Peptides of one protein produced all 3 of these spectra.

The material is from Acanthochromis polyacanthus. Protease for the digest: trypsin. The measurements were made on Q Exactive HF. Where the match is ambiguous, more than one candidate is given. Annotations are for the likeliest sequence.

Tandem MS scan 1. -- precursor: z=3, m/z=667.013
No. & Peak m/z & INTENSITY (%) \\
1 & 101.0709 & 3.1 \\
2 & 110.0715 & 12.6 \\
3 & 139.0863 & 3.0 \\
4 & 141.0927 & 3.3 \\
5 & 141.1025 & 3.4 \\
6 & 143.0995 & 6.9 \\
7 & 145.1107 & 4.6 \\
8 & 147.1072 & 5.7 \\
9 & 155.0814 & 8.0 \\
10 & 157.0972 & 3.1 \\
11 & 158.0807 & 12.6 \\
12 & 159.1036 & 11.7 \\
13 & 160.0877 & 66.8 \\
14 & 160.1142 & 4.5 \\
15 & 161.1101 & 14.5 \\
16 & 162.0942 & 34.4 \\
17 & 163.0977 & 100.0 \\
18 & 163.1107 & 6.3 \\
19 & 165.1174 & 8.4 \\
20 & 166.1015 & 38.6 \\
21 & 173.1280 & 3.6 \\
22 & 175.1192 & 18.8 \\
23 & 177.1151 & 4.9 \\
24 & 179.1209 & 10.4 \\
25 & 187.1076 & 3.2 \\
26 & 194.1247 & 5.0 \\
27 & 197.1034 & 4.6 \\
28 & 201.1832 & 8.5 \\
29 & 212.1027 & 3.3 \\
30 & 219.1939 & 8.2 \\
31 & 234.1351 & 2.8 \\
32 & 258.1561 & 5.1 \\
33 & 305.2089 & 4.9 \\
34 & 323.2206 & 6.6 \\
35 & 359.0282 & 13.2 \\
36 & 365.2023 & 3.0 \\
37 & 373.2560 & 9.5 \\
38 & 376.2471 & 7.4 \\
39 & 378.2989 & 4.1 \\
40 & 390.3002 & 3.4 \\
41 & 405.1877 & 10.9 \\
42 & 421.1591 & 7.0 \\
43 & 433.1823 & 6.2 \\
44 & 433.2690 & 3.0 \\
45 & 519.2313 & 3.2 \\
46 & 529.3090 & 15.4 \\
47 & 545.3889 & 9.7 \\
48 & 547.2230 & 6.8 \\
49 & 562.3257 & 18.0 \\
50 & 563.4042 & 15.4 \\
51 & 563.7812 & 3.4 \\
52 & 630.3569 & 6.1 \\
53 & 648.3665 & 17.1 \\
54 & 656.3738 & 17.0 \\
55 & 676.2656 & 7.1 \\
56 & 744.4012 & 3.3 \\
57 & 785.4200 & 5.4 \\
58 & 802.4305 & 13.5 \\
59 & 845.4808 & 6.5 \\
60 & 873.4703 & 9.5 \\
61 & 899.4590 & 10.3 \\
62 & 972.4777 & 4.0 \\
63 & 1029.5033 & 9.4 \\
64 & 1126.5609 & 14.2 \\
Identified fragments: 175.1192: y1 | 529.3090: y5 | 630.3569: y6 | 744.4012: y7 | 972.4777: y10 | 1029.5033: y11 | 1126.5609: y12 | 563.7812: y12^2+ | 376.2471: b1 | 433.2690: b2 | 648.3665: b5 | 802.4305: b7 | 873.4703: b8 | 845.4808: a8 | 305.2089: intact tag
Best hit: [iTRAQ8plex]-AGTGGPGAPGGGNNTPGTVR
Certainty: firm

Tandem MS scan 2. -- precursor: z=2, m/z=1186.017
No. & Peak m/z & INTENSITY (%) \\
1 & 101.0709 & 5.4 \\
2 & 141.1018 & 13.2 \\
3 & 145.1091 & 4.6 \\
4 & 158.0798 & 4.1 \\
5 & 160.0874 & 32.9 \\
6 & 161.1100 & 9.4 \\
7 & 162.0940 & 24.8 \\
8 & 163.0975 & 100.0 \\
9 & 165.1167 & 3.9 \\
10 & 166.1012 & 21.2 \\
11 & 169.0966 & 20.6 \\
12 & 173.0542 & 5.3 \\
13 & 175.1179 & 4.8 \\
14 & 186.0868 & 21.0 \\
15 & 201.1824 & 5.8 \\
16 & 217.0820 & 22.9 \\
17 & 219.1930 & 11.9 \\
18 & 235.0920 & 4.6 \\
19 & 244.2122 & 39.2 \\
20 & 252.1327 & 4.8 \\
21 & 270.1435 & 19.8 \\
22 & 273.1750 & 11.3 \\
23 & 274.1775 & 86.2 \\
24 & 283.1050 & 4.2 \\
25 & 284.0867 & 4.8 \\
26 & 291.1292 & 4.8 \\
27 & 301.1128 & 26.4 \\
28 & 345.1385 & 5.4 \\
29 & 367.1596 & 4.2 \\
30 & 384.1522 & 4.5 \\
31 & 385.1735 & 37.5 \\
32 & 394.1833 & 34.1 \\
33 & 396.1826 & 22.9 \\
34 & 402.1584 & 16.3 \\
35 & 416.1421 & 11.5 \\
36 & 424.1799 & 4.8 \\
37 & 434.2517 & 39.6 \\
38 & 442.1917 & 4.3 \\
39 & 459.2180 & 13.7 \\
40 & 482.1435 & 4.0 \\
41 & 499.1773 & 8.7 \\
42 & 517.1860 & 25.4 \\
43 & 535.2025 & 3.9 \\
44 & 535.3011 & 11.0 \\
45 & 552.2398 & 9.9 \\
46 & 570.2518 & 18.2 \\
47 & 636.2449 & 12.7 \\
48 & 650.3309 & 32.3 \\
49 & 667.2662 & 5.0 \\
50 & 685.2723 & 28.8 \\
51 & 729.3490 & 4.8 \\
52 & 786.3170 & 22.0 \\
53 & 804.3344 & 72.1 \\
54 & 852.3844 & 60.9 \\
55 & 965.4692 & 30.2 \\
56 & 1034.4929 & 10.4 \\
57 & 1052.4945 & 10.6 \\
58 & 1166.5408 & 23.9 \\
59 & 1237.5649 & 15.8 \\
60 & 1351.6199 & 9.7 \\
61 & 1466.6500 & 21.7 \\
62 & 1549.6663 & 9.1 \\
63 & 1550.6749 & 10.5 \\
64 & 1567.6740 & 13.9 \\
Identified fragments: 235.0920: y2 | 535.2025: y5 | 636.2449: y6 | 804.3344: y8 | 434.2517: b1 | 535.3011: b2 | 650.3309: b3 | 852.3844: b5 | 965.4692: b6 | 1052.4945: b7 | 1166.5408: b8 | 1237.5649: b9 | 1351.6199: b10 | 1466.6500: b11 | 217.0820: y2-H2O | 345.1385: y3-H2O | 402.1584: y4-H2O | 517.1860: y5-H2O | 786.3170: y8-H2O | 1034.4929: b7-H2O | 1549.6663: b12-H2O | 1550.6749: b12-NH3 | 141.1018: int(PA-CO) | 169.0966: int(PA) | 173.0542: int(DG) | 186.0868: int(NA) | 252.1327: int(TPA-H2O) | 270.1435: int(TPA) | 301.1128: int(AND) | 385.1735: int(DTPA) | 416.1421: int(DGQD) | 442.1917: int(PATDG) | 570.2518: int(PATDGQ) | 101.0709: Imm-Q
Best hit: [iTRAQ8plex]-ETDSDLSNANDTPATDGQDT
Certainty: firm

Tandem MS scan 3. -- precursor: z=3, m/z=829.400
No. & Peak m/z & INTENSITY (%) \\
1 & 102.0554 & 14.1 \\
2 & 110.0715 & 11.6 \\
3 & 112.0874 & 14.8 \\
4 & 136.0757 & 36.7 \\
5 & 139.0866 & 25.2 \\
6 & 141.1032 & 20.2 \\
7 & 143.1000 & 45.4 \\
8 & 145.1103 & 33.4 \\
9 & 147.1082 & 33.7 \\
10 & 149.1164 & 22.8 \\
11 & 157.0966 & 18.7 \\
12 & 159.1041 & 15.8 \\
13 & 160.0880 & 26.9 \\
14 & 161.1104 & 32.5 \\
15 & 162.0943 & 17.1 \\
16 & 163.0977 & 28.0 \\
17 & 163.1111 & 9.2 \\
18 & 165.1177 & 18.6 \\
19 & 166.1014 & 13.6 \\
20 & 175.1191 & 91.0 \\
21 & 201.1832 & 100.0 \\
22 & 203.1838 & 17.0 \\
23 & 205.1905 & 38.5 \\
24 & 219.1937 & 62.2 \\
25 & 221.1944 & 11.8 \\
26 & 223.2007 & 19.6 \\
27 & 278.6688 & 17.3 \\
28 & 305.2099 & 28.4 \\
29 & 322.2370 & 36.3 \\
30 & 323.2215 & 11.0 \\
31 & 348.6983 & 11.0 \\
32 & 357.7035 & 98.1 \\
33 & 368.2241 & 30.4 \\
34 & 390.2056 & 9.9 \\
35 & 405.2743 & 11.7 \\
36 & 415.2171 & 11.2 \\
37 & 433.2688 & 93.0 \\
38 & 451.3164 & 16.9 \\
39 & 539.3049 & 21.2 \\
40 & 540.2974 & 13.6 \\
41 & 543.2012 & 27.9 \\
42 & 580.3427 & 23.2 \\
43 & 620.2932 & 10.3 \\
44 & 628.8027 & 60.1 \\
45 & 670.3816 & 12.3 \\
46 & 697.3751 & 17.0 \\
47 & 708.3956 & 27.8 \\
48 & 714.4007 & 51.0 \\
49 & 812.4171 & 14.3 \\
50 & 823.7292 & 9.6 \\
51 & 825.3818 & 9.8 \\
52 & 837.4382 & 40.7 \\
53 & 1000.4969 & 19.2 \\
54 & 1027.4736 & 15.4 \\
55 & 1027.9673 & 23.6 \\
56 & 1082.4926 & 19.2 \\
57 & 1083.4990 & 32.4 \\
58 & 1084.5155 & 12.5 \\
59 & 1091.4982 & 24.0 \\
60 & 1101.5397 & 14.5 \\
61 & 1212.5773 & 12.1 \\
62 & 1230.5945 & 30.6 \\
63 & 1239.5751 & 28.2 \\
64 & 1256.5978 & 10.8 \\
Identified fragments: 175.1191: y1 | 278.6688: y4^2+ | 714.4007: y6 | 357.7035: y6^2+ | 415.2171: y7^2+ | 1256.5978: y12 | 628.8027: y12^2+ | 825.3818: y15^2+ | 1027.4736: y18^2+ | 433.2688: b1 | 580.3427: b2 | 708.3956: b3 | 837.4382: b4 | 1000.4969: b5 | 1101.5397: b6 | 1230.5945: b7 | 539.3049: y4-NH3 | 697.3751: y6-NH3 | 348.6983: y6-H2O^2+ | 1239.5751: y12-NH3 | 620.2932: y12-NH3^2+ | 1084.5155: b6-NH3 | 1212.5773: b7-H2O | 405.2743: a1 | 823.7292: prec-NH3^3+ | 543.2012: int(PGSGED) | 102.0554: Imm-E | 112.0874: Imm-R-NH3 | 136.0757: Imm-Y | 305.2099: intact tag | 1027.9673: y18^2+ iso1
Best hit: [iTRAQ8plex]-QFQEYTEPGSGEDGTPQRR
Certainty: firm

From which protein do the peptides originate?
Dynein light intermediate chain (A0A3Q1H4S3).

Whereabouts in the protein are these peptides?
QFQEYTEPGSGEDGTPQRR (179-197), AGTGGPGAPGGGNNTPGTVR (425-444), ETDSDLSNANDTPATDGQDT (466-485).

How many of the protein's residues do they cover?
Residue count: 59 covered of 485 total (12%).